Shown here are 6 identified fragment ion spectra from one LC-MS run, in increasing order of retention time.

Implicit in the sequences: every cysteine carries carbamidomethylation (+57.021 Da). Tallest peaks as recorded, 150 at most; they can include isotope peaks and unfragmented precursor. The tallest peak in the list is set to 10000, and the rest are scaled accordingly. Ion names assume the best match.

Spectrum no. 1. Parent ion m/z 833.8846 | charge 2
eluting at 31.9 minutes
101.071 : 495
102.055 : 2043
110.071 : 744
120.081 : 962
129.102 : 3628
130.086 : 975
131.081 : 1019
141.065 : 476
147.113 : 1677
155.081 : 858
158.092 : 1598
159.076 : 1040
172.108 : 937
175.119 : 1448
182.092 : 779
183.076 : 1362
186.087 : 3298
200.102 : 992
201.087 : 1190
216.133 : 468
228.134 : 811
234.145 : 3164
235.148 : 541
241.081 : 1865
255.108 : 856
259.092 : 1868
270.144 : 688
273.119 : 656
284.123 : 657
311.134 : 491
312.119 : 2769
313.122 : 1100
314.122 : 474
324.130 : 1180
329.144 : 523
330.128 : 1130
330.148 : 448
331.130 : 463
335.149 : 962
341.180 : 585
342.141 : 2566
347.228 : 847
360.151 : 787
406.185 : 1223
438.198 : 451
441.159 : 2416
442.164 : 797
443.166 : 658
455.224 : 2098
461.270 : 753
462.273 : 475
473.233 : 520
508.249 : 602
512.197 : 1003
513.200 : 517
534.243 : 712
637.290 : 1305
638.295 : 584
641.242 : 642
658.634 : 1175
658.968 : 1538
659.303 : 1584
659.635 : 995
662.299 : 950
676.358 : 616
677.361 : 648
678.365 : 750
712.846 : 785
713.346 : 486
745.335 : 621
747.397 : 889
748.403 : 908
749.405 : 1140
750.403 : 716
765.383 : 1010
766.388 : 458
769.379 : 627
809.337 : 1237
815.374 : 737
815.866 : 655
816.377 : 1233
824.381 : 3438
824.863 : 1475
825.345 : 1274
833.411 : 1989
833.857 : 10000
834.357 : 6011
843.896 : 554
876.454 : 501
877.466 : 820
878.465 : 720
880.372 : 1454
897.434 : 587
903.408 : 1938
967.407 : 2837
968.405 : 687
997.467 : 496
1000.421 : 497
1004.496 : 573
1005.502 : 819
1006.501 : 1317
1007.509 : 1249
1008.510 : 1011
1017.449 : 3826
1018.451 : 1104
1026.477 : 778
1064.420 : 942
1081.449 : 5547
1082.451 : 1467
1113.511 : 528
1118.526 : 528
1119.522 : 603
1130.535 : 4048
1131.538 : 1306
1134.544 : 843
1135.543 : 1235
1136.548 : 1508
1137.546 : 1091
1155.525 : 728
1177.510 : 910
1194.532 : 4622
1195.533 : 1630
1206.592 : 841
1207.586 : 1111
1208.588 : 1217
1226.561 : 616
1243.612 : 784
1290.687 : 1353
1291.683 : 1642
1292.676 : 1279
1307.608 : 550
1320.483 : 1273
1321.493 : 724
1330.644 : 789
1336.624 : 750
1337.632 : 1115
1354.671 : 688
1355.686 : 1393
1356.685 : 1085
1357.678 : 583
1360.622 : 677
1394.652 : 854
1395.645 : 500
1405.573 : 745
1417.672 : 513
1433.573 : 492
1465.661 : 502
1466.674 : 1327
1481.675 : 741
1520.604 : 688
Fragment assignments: 101.071 = immonium Q; 158.092 = a2; 175.119 = y1; 186.087 = b2; 255.108 = b3-H2O; 273.119 = b3; 335.149 = y2; 342.141 = b4-H2O; 360.151 = b4; 406.185 = y3; 455.224 = b5-H2O; 473.233 = b5; 534.243 = y4; 662.299 = y5; 745.335 = y6-CH4SO; 769.379 = b8-H2O; 809.337 = y6; 816.377 = y7-CH4SO; 880.372 = y7; 903.408 = y8-CH4SO; 967.407 = y8; 968.405 = y8 isotope; 1017.449 = y9-CH4SO; 1018.451 = y9-CH4SO isotope; 1064.420 = y9-NH3; 1081.449 = y9; 1082.451 = y9 isotope; 1130.535 = y10-CH4SO; 1131.538 = y10-CH4SO isotope; 1177.510 = y10-NH3; 1194.532 = y10; 1195.533 = y10 isotope; 1243.612 = y11-CH4SO; 1307.608 = y11; 1330.644 = y12-CH4SO; 1394.652 = y12; 1395.645 = y12 isotope; 1417.672 = y13-CH4SO; 1481.675 = y13
Sequences that fit:
- NASSILNSAM(ox)QQACR (99%)
Modified residues: oxidation on M10; Molecular formula: C64H111N23O25S2; Bond coverage: 13 of 14; Source protein: A-kinase anchor protein SPHKAP (SPHKAP, Q2M3C7); Position in protein: 1155-1169; Stretches of unproven order: N1-A2

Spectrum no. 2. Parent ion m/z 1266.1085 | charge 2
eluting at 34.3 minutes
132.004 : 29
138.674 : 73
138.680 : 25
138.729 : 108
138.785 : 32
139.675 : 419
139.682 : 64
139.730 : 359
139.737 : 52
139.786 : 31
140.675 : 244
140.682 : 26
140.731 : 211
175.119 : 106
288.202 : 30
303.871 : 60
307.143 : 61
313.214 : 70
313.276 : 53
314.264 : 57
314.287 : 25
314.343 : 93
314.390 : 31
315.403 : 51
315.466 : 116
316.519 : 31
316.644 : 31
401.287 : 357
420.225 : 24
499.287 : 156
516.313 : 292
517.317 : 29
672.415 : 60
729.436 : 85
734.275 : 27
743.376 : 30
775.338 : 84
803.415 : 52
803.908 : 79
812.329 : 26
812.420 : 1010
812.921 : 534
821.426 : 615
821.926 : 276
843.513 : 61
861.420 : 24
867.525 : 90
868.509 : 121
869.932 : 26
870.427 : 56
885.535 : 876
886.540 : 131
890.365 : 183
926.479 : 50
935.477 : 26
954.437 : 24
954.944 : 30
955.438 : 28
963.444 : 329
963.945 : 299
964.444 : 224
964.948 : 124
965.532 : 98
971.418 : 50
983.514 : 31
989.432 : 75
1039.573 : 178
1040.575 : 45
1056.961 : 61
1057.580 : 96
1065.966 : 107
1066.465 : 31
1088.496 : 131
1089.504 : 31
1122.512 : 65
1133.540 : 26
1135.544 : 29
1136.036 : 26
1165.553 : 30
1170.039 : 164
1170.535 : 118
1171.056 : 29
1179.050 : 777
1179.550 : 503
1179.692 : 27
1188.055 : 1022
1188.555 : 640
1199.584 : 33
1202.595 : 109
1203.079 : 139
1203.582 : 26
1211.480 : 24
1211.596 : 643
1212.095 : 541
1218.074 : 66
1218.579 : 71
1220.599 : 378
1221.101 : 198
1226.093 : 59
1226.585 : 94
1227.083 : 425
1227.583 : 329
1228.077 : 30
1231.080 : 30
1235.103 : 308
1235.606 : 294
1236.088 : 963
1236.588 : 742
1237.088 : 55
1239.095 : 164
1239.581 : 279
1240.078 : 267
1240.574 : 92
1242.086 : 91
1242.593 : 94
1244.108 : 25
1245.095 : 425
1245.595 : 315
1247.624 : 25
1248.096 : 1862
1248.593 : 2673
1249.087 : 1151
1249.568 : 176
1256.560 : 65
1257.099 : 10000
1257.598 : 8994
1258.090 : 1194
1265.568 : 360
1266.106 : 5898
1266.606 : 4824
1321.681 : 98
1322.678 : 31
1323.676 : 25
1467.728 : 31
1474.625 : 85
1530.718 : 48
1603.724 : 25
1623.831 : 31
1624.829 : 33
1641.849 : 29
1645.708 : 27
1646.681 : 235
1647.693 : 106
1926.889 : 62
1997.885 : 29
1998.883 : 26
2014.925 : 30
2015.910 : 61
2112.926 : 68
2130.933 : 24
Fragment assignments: 175.119 = y1; 288.202 = y2; 401.287 = y3; 499.287 = y4-NH3; 516.313 = y4; 517.317 = y4 isotope; 672.415 = y5; 775.338 = b8; 812.420 = y14-H2O++; 812.921 = y14-H2O++ isotope; 821.426 = y14++; 821.926 = y14++ isotope; 867.525 = y7-H2O; 868.509 = y7-NH3; 869.932 = y15-H2O++; 870.427 = y15-NH3++; 885.535 = y7; 886.540 = y7 isotope; 890.365 = b9; 926.479 = y16-H2O++; 935.477 = y16++; 971.418 = b10-H2O; 989.432 = b10; 1039.573 = y9-H2O; 1040.575 = y9-H2O isotope; 1056.961 = b20-H2O++; 1057.580 = y9; 1065.966 = b20++; 1066.465 = b20++ isotope; 1088.496 = b11; 1089.504 = b11 isotope; 1122.512 = b21++; 1135.544 = y20-H2O++; 1170.039 = b22-H2O++; 1170.535 = b22-H2O++ isotope; 1179.050 = b22++; 1179.550 = b22++ isotope; 1188.055 = y21++; 1188.555 = y21++ isotope; 1257.099 = prec-H2O++; 1257.598 = prec-H2O++ isotope; 1258.090 = prec-H2O++ 2nd isotope; 1266.106 = prec++; 1266.606 = prec++ isotope; 1474.625 = b14; 1623.831 = y14-H2O; 1624.829 = y14-H2O isotope; 1641.849 = y14; 1646.681 = b16; 1647.693 = b16 isotope; 1997.885 = b19-H2O; 1998.883 = b19-H2O isotope; 2015.910 = b19; 2112.926 = b20-H2O; 2130.933 = b20
Sequences that fit:
- GVSGSCNIDVVCPEGDGRRDIIR (90%)
Modified residues: only the fixed ones; Molecular formula: C101H171N35O37S2; Bond coverage: 13 of 22; Source protein: Protease 1 (P15636); Position in protein: 206-228; Stretches of unproven order: G1-V2, S3-N7, C12-E14, G15-D16, G17-R18

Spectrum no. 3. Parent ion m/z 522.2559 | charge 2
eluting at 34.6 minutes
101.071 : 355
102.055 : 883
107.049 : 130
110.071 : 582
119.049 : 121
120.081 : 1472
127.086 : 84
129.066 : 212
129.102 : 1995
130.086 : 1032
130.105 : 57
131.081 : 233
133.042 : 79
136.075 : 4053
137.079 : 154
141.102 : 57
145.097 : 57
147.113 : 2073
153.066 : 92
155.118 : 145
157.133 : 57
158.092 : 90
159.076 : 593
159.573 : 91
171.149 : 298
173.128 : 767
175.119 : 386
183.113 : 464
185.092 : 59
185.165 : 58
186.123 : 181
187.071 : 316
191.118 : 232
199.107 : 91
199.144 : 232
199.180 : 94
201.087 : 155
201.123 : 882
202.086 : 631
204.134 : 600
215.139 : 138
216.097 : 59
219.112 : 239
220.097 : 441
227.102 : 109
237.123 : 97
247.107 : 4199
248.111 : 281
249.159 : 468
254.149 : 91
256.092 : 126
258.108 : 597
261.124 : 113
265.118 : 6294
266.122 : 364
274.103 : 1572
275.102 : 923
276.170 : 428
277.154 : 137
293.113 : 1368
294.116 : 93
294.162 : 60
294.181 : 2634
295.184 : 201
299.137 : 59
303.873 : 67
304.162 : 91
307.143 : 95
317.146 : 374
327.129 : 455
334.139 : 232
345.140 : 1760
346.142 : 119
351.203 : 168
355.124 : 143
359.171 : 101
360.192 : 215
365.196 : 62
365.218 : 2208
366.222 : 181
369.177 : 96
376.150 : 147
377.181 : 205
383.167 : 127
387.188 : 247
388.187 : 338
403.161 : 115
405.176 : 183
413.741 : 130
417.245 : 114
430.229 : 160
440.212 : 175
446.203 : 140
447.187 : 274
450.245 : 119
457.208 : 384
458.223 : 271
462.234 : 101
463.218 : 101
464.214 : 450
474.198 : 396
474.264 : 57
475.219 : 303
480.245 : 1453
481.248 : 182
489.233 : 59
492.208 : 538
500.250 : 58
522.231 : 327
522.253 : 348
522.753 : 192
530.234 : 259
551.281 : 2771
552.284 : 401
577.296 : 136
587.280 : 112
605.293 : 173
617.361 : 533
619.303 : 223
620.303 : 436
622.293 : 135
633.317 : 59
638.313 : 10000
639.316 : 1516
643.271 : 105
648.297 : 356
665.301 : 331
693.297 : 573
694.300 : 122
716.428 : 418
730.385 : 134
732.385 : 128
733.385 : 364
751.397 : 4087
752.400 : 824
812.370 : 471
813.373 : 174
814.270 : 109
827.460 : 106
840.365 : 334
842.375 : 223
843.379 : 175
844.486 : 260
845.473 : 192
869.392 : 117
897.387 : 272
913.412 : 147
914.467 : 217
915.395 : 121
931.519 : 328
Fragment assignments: 102.055 = a1; 120.081 = immonium F; 129.102 = y1-H2O; 130.086 = y1-NH3; 130.105 = y1-H2O isotope; 131.081 = int(SA-CO); 136.075 = immonium Y; 137.079 = immonium Y isotope; 147.113 = y1; 159.076 = int(SA); 173.128 = int(LS-CO); 183.113 = int(LS-H2O); 187.071 = int(AD); 191.118 = int(AF-CO); 201.123 = int(LS); 219.112 = int(AF); 256.092 = int(SAD-H2O); 258.108 = int(ADA); 265.118 = a2; 266.122 = a2 isotope; 274.103 = int(SAD); 275.102 = b2-H2O; 276.170 = y2-H2O; 277.154 = y2-NH3; 293.113 = b2; 294.116 = b2 isotope; 294.181 = y2; 295.184 = y2 isotope; 334.139 = int(DAF); 345.140 = int(SADA); 346.142 = int(SADA) isotope; 365.218 = y3; 366.222 = y3 isotope; 387.188 = int(LSAD); 388.187 = b3-H2O; 405.176 = int(ADAF); 462.234 = y4-H2O; 463.218 = y4-NH3; 475.219 = b4-H2O; 480.245 = y4; 481.248 = y4 isotope; 522.253 = prec++; 522.753 = prec++ isotope; 551.281 = y5; 552.284 = y5 isotope; 620.303 = y6-H2O; 638.313 = y6; 639.316 = y6 isotope; 733.385 = y7-H2O; 751.397 = y7; 752.400 = y7 isotope; 914.467 = y8
Sequences that fit:
- EYLSADAFK (99%)
Modified residues: none; Molecular formula: C48H70N10O16; Bond coverage: 8 of 8; Source protein: Endoplasmic reticulum aminopeptidase 1 (ERAP1, Q9NZ08); Position in protein: 450-458; Stretches of unproven order: none

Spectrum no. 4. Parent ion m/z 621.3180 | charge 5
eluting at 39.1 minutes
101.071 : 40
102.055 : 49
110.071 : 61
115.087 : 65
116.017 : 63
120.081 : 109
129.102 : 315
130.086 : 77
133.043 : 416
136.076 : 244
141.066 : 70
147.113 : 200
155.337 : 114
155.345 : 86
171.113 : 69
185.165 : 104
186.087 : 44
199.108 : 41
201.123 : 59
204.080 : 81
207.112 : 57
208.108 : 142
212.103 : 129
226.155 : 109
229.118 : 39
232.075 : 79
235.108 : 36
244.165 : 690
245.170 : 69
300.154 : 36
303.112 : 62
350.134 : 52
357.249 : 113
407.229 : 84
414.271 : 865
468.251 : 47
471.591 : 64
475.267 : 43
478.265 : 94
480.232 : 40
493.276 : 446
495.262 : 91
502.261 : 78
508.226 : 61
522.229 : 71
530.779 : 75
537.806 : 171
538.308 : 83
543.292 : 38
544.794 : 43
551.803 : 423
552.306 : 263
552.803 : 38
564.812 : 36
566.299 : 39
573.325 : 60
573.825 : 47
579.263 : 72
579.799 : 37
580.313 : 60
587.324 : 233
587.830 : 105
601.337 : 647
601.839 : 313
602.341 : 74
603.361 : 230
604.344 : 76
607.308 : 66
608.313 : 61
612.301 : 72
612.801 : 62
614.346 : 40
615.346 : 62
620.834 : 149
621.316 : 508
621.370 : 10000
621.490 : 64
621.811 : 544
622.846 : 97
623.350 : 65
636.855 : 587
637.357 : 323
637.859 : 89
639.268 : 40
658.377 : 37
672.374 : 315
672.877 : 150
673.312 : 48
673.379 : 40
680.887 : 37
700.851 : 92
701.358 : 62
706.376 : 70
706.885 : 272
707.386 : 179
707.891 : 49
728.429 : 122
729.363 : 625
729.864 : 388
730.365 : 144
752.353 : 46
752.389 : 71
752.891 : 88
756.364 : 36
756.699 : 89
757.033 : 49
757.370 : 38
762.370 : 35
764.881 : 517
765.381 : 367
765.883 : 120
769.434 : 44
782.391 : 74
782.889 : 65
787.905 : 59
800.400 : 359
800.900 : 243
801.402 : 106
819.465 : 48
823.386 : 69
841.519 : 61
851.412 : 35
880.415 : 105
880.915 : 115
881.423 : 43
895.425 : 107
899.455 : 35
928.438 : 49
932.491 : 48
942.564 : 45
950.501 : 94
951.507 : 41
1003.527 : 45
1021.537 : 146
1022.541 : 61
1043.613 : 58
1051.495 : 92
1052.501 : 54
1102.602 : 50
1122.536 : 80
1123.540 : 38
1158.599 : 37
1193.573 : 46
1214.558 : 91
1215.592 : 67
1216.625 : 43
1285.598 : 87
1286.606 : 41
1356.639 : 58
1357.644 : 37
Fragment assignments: 101.071 = immonium Q; 102.055 = immonium E; 110.071 = immonium H; 129.102 = y1-H2O; 130.086 = y1-NH3; 133.043 = immonium C(cam); 136.076 = immonium Y; 147.113 = y1; 171.113 = int(GL); 186.087 = int(GQ); 201.123 = int(VE-CO); 204.080 = int(AC-CO); 207.112 = int(AY-CO); 226.155 = y2-H2O; 229.118 = int(VE); 232.075 = int(AC); 235.108 = int(AY); 244.165 = y2; 245.170 = y2 isotope; 300.154 = int(VEA); 303.112 = int(AAC); 407.229 = y3; 478.265 = y4; 495.262 = b9++; 543.292 = b10-NH3++; 551.803 = b10++; 552.306 = b10++ isotope; 552.803 = b10++ 2nd isotope; 579.799 = y10++; 601.337 = b11++; 601.839 = b11++ isotope; 602.341 = b11++ 2nd isotope; 607.308 = y5; 621.316 = prec^5; 636.855 = b12++; 637.357 = b12++ isotope; 637.859 = b12++ 2nd isotope; 672.374 = b13++; 672.877 = b13++ isotope; 673.379 = b13++ 2nd isotope; 700.851 = y13++; 701.358 = y13++ isotope; 706.376 = y6; 729.363 = y14++; 729.864 = y14++ isotope; 730.365 = y14++ 2nd isotope; 752.389 = b14++; 752.891 = b14++ isotope; 756.364 = y15-NH3++; 764.881 = y15++; 765.381 = y15++ isotope; 765.883 = y15++ 2nd isotope; 769.434 = b7; 787.905 = b15++; 800.400 = y16++; 800.900 = y16++ isotope; 801.402 = y16++ 2nd isotope; 819.465 = y7; 880.415 = y17++; 880.915 = y17++ isotope; 881.423 = y17++ 2nd isotope; 899.455 = b27+++; 932.491 = b8; 950.501 = y8; 951.507 = y8 isotope; 1003.527 = y9-H2O; 1021.537 = y9; 1022.541 = y9 isotope; 1102.602 = b10; 1158.599 = y10
Sequences that fit:
- LRKEGGQYGLVAACAAGGQGHAMIVEAYPK (99%)
Modified residues: only the fixed ones; Molecular formula: C135H216N40O40S2; Bond coverage: 21 of 29; Source protein: Trifunctional enzyme subunit beta, mitochondrial (HADHB, P55084); Position in protein: 445-474; Stretches of unproven order: L1-Q7, G18-G20

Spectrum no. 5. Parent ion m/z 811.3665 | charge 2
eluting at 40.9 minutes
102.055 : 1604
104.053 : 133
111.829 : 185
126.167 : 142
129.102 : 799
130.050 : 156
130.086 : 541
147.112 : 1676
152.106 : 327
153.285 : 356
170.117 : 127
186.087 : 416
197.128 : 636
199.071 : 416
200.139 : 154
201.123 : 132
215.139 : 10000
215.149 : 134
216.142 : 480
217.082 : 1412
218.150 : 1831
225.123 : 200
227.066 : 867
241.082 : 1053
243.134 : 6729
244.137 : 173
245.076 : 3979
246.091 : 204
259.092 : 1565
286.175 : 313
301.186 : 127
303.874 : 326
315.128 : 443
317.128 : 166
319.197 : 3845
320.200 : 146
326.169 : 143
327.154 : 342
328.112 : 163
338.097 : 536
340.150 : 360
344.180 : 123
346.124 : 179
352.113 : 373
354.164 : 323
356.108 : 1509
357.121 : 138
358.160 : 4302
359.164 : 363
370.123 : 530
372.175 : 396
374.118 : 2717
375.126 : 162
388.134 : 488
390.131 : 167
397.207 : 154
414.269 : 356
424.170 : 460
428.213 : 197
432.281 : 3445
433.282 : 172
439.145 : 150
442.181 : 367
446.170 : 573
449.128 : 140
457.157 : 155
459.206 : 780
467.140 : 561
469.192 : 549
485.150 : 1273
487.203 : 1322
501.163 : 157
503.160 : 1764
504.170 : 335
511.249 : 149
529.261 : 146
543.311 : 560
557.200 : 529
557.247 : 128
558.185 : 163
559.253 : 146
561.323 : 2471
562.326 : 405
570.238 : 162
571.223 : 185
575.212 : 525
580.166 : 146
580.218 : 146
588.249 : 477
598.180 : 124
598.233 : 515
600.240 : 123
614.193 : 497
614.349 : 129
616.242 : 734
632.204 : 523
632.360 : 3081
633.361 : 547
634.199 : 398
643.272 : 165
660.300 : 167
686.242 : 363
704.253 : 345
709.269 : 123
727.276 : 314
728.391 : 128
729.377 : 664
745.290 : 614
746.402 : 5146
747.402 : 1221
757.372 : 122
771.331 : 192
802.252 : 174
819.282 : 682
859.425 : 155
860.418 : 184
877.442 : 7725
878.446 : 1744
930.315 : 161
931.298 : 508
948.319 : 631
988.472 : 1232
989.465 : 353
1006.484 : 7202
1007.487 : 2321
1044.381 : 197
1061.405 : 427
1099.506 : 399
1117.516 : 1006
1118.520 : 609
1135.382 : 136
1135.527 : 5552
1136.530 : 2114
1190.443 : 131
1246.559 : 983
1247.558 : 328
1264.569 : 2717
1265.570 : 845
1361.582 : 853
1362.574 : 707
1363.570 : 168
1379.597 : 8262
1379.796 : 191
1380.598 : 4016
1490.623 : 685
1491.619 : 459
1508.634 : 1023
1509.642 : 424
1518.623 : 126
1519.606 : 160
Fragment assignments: 102.055 = immonium E; 104.053 = immonium M; 129.102 = y1-H2O; 130.086 = y1-NH3; 147.112 = y1; 186.087 = int(NA); 200.139 = y2-H2O; 201.123 = y2-NH3; 215.139 = a2; 216.142 = a2 isotope; 217.082 = int(ED-CO); 218.150 = y2; 225.123 = b2-H2O; 227.066 = int(ED-H2O); 241.082 = int(EE-H2O); 243.134 = b2; 244.137 = b2 isotope; 245.076 = int(ED); 246.091 = int(MN); 259.092 = int(EE); 286.175 = int(LTA); 301.186 = y3-H2O; 315.128 = int(NAE); 317.128 = int(MNA); 319.197 = y3; 320.200 = y3 isotope; 326.169 = int(ELT-H2O); 340.150 = b3-H2O; 344.180 = int(ELT); 356.108 = int(EDE-H2O); 358.160 = b3; 359.164 = b3 isotope; 370.123 = int(EEE-H2O); 374.118 = int(EDE); 375.126 = int(EDE) isotope; 388.134 = int(EEE); 390.131 = int(EEM); 414.269 = y4-H2O; 428.213 = int(NAEL); 432.281 = y4; 433.282 = y4 isotope; 446.170 = int(EMNA); 459.206 = a4; 469.192 = b4-H2O; 487.203 = b4; 503.160 = int(EDEE); 543.311 = y5-H2O; 561.323 = y5; 562.326 = y5 isotope; 588.249 = a5; 598.233 = b5-H2O; 614.349 = y6-H2O; 616.242 = b5; 632.360 = y6; 633.361 = y6 isotope; 727.276 = b6-H2O; 728.391 = y7-H2O; 729.377 = y7-NH3; 745.290 = b6; 746.402 = y7; 747.402 = y7 isotope; 859.425 = y8-H2O; 860.418 = y8-NH3; 877.442 = y8; 878.446 = y8 isotope; 988.472 = y9-H2O; 1006.484 = y9; 1007.487 = y9 isotope; 1044.381 = b9-NH3; 1061.405 = b9; 1117.516 = y10-H2O; 1118.520 = y10-H2O isotope; 1135.527 = y10; 1136.530 = y10 isotope; 1190.443 = b10; 1246.559 = y11-H2O; 1247.558 = y11-H2O isotope; 1264.569 = y11; 1265.570 = y11 isotope; 1361.582 = y12-H2O; 1362.574 = y12-H2O isotope; 1363.570 = y12-H2O 2nd isotope; 1379.597 = y12; 1380.598 = y12 isotope; 1490.623 = y13-H2O; 1491.619 = y13-H2O isotope; 1508.634 = y13; 1509.642 = y13 isotope
Sequences that fit:
- LEDEEEMNAELTAK (99%)
Modified residues: none; Molecular formula: C66H108N16O29S; Bond coverage: 13 of 13; Stretches of unproven order: none

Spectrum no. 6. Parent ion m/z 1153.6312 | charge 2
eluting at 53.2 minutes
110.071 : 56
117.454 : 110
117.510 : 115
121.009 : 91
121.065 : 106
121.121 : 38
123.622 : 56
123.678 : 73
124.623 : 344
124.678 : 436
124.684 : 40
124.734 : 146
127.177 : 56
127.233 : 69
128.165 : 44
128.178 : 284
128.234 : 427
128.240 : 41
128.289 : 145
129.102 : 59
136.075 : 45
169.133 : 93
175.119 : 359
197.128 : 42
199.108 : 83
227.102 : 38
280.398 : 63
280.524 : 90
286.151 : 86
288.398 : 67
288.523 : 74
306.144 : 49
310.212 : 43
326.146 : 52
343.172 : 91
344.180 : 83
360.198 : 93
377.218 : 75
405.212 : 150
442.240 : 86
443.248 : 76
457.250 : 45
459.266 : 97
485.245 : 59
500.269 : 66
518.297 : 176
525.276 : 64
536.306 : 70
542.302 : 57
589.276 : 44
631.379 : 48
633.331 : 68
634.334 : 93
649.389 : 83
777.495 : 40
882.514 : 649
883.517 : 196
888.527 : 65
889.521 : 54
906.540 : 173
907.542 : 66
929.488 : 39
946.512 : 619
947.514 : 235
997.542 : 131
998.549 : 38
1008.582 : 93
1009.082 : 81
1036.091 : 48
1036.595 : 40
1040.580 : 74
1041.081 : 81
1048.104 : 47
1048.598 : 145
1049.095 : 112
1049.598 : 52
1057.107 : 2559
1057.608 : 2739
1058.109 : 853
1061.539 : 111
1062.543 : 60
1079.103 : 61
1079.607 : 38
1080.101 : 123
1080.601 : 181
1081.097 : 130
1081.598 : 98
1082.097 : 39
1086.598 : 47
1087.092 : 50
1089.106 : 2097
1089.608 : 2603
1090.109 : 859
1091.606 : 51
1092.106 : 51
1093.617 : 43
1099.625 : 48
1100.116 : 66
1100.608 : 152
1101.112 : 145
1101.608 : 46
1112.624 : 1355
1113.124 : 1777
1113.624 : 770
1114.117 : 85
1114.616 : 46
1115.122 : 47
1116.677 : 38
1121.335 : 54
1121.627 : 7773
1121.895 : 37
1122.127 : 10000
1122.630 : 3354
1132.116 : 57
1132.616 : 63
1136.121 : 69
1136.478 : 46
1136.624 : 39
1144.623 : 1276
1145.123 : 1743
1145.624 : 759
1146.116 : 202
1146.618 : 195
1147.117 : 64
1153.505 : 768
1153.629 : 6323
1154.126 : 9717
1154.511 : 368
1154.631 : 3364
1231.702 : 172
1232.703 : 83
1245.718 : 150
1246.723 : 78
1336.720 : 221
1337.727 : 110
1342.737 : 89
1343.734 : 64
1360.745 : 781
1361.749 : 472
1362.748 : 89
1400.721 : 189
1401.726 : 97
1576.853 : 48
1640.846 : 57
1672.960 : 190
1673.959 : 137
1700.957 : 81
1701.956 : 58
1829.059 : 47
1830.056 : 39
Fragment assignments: 175.119 = y1; 199.108 = a2; 227.102 = b2; 286.151 = y2-NH3; 306.144 = b3-H2O; 310.212 = int(PVL); 343.172 = y3-NH3; 360.198 = y3; 405.212 = b4-H2O; 442.240 = y4-NH3; 459.266 = y4; 518.297 = b5-H2O; 536.306 = b5; 542.302 = y5-CH4SO; 589.276 = y5-NH3; 631.379 = b6-H2O; 649.389 = b6; 882.514 = y8-CH4SO; 883.517 = y8-CH4SO isotope; 888.527 = b8-H2O; 906.540 = b8; 907.542 = b8 isotope; 929.488 = y8-NH3; 946.512 = y8; 947.514 = y8 isotope; 997.542 = y9-CH4SO; 998.549 = y9-CH4SO isotope; 1008.582 = y18-CH4SO++; 1009.082 = y18-CH4SO++ isotope; 1040.580 = y18++; 1041.081 = y18++ isotope; 1057.107 = y19-CH4SO++; 1057.608 = y19-CH4SO++ isotope; 1058.109 = y19-CH4SO++ 2nd isotope; 1061.539 = y9; 1062.543 = y9 isotope; 1080.101 = y19-H2O++; 1080.601 = y19-NH3++; 1081.097 = y19-NH3++ isotope; 1081.598 = y19-NH3++ 2nd isotope; 1082.097 = y19-NH3++ 3rd isotope; 1089.106 = y19++; 1089.608 = y19++ isotope; 1090.109 = y19++ 2nd isotope; 1116.677 = b10; 1121.627 = prec-CH4SO++; 1122.127 = prec-CH4SO++ isotope; 1122.630 = prec-CH4SO++ 2nd isotope; 1144.623 = prec-H2O++; 1145.123 = prec-H2O++ isotope; 1145.624 = prec-H2O++ 2nd isotope; 1146.116 = prec-H2O++ 3rd isotope; 1153.629 = prec++; 1154.126 = prec++ isotope; 1154.631 = prec++ 2nd isotope; 1245.718 = b11; 1246.723 = b11 isotope; 1336.720 = y12-CH4SO; 1337.727 = y12-CH4SO isotope; 1342.737 = b12-H2O; 1343.734 = b12-H2O isotope; 1360.745 = b12; 1361.749 = b12 isotope; 1362.748 = b12 2nd isotope; 1400.721 = y12; 1401.726 = y12 isotope; 1640.846 = y14-NH3; 1672.960 = a15; 1673.959 = a15 isotope; 1700.957 = b15; 1701.956 = b15 isotope
Sequences that fit:
- EPPVLITRPLEDQLVM(ox)VGQR (90%)
Modified residues: oxidation on M16; Molecular formula: C101H172N28O31S; Bond coverage: 12 of 19; Source protein: Myosin-binding protein C, cardiac-type (MYBPC3, Q14896); Position in protein: 451-470; Stretches of unproven order: P3-L5, T7-R8, P9-L10, Q13-V15, G18-Q19

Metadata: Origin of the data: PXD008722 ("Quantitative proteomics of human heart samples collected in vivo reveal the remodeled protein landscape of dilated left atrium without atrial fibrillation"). Sample origin: Homo sapiens. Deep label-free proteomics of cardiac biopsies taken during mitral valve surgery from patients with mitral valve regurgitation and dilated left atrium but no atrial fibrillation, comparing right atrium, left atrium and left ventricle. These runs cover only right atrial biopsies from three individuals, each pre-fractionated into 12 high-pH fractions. Sample conditions: material: right atrium biopsy; clinical group: mitral valve regurgitation; fraction: 4. enzyme=trypsin. Instrument: Q Exactive (fragmentation by HCD).